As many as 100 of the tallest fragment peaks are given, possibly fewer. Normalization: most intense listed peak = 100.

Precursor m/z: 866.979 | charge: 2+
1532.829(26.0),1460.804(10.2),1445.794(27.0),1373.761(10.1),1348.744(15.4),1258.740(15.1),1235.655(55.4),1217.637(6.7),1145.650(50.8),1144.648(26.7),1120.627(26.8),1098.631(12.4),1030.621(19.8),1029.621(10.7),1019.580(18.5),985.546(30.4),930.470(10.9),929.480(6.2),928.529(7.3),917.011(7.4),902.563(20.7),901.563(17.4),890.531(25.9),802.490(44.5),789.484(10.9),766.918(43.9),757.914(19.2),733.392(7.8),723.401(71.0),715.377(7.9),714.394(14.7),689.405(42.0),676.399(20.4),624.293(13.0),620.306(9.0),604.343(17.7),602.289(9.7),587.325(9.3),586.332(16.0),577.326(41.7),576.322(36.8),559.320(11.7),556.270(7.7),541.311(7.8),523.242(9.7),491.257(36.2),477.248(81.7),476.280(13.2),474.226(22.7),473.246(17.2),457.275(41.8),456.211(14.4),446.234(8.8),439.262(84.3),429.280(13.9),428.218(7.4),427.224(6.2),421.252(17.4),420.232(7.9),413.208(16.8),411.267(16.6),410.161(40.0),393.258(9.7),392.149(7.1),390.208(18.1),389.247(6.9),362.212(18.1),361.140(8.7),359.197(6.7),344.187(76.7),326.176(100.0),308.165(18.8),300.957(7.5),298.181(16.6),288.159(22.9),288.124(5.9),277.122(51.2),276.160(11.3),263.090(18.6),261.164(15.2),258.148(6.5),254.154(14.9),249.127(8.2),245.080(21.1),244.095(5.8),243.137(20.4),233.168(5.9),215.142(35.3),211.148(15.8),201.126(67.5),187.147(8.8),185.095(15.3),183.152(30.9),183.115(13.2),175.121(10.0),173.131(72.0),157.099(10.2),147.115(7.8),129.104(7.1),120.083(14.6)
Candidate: TVSPIDTETLVTSIEK [secure]
PTMs: none; Intensity explained: 41%; Cleavages seen: 14 of 15; Protein: Alpha-ketoacid dehydrogenase subunit beta (pdhB, A0A1D2LSI4); Residues: 238-253; Organism: Brochothrix thermosphacta
Peak assignments: y1-H2O 129.10 | y1 147.12 | a2 173.13 | b2-H2O 183.12 | b2 201.13 | y2-H2O 258.15 | y2 276.16 | b3 288.16 | internal SPI 298.18 | internal PID 326.18 | internal ETL 344.19 | y3 389.25 | internal SPID 413.21 | internal PIDT 427.22 | y4 476.28 | internal PIDTE 556.27 | y5-H2O 559.32 | y5 577.33 | y6 676.40 | y13-H2O++ 714.39 | y13++ 723.40 | y14-H2O++ 757.91 | y14++ 766.92 | y7 789.48 | y8 890.53 | y9 1019.58 | y10 1120.63 | y11-H2O 1217.64 | y11 1235.66 | y12 1348.74 | y13 1445.79 | y14 1532.83
Further peaks fit a co-eluting peptide: LSASDIDQVILVGGSTR (2+, m/z 865.98): y1 175.12 | b4 359.20 | b5 474.23 | y5 477.25 | y6 576.32 | y7 689.41 | y8 802.49 | y9 901.56 | y10 1029.62 | y11 1144.65

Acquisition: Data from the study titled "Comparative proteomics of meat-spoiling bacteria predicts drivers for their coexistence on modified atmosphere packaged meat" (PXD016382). Conditions of this sample: material: bacterial cells; medium: meat simulation medium; time: exponential growth phase. Proteolysis: trypsin. Precursors were fragmented using HCD; instrument: Q Exactive HF-X.